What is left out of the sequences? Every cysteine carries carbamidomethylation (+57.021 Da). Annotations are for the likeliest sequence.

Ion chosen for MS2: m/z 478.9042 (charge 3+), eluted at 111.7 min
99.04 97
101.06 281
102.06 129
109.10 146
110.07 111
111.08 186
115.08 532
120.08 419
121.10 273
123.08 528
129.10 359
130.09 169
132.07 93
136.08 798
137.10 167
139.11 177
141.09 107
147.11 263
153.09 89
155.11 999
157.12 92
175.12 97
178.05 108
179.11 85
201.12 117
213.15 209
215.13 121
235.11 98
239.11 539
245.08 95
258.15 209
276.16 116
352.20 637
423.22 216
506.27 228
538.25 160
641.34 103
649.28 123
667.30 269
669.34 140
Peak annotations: none made
Putative IDs: unidentified

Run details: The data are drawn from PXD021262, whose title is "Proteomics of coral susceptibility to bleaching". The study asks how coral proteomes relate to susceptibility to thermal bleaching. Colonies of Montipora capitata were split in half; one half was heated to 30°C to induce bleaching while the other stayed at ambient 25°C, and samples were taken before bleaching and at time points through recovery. Sample details: organism: Montipora capitata; material: coral tissue and skeletal matrix. Digestion was done with trypsin. Spectra were acquired by HCD fragmentation; the instrument was Q Exactive.